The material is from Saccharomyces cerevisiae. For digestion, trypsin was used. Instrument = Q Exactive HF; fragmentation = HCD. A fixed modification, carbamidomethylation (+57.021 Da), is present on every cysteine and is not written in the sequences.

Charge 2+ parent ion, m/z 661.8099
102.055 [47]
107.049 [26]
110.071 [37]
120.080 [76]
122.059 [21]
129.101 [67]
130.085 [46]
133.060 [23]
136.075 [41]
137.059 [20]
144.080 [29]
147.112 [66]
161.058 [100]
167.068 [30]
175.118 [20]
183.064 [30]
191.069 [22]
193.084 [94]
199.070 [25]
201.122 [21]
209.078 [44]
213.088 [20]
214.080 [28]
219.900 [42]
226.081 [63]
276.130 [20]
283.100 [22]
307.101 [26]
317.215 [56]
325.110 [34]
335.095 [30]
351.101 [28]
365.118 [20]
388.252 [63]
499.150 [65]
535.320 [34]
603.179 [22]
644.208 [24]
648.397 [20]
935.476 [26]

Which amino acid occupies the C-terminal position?
Residue: lysine (K).

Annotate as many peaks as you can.
y1 = 147.112 | y3 = 317.215 | y4 = 388.252 | y5 = 535.320 | y6 = 648.397 | y9 = 935.476 | y1-H2O = 129.101 | y1-NH3 = 130.085 | b2-H2O = 226.081 | b3-H2O = 283.100 | a1 = 102.055 | internal FAG = 276.130 | immonium F = 120.080

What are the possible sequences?
ENGSGDDLFAGLK
Chance of being right: 0.90